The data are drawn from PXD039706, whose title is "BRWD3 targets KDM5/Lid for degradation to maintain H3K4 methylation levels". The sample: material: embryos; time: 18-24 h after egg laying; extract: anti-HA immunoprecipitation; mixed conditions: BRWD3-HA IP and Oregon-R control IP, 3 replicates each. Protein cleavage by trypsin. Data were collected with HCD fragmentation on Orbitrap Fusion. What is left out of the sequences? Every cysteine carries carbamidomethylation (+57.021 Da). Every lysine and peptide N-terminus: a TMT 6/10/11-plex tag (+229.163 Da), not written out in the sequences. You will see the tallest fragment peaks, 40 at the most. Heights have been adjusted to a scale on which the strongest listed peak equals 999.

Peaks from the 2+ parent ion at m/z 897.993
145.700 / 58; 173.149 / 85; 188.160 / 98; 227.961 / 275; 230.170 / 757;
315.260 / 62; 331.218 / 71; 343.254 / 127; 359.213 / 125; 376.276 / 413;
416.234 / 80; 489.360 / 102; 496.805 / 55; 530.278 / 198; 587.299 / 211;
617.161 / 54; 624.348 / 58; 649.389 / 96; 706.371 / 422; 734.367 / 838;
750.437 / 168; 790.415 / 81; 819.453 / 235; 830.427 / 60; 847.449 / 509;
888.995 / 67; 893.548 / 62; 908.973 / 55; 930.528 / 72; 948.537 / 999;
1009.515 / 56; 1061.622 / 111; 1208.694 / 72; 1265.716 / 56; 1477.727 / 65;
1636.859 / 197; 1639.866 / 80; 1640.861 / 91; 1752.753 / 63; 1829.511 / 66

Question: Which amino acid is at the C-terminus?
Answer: K = lysine.

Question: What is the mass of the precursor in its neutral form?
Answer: 1793.971 Da, where the mass equals 2 times (m/z − 1.00728).

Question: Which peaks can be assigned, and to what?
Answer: 376.276 -> y1+, 489.360 -> y2+, 649.389 -> y3+, 750.437 -> y4+, 948.537 -> y6+, 1061.622 -> y7+, 1208.694 -> y8+, 1265.716 -> y9+, 359.213 -> b1+, 416.234 -> b2+, 530.278 -> b3+, 587.299 -> b4+, 734.367 -> b5+, 847.449 -> b6+, 930.528 -> y6-H2O+, 830.427 -> b6-NH3+, 331.218 -> a1+, 706.371 -> a5+, 819.453 -> a6+, 888.995 -> precursor-H2O++, 230.170 -> whole tag

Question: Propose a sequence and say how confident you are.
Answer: Q[Deamidated]GNGFIPTTCLK
Match probability: 99%